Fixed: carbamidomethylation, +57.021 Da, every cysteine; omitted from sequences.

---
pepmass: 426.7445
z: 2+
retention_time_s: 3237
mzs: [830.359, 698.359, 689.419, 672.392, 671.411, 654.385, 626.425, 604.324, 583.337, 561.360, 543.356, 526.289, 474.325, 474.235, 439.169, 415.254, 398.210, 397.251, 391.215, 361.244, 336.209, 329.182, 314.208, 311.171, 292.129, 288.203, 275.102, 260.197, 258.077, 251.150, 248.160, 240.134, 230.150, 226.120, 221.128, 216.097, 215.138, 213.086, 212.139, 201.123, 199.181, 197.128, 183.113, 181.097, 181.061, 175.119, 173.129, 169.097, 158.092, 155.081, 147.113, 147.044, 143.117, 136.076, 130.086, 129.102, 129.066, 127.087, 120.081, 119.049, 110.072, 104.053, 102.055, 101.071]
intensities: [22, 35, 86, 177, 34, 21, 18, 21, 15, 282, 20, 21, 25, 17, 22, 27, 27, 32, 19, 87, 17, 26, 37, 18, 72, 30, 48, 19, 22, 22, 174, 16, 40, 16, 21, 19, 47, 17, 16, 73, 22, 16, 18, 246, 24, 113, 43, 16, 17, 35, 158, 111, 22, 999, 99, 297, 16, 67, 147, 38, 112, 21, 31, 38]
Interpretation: YQSLLTK
Match confidence: 0.99
Modifications: none | Calculated monoisotopic mass: 851.4753 Da | Precursor error: -1.0 ppm | Cleavages seen: 6 of 6 | Measured neutral mass: 851.474 Da
Matched peaks:
- y1, 147.11
- y2, 248.16
- y3, 361.24
- y4, 474.33
- y5, 561.36
- y6, 689.42
- b2, 292.13
- y1-18, 129.10
- y1-17, 130.09
- y2-18, 230.15
- y6-18, 671.41
- y6-17, 672.39
- y6-18^2, 336.21
- b2-17, 275.10
- b4-18, 474.24
- int(SL-28), 173.13
- int(SL-18), 183.11
- int(LT-18), 197.13
- int(SL), 201.12
- int(LT), 215.14
- int(QS), 216.10
- int(QSL-18), 311.17
- int(SLL), 314.21
- int(QSL), 329.18
- int(SLLT), 415.25
- imm Q, 101.07
- imm Y, 136.08

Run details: Taxonomy: Mus musculus. Sample conditions: genotype: wild type; material: lung; extract: integral membrane fraction (carbonate-extracted); time: adult. Digestion protease: trypsin.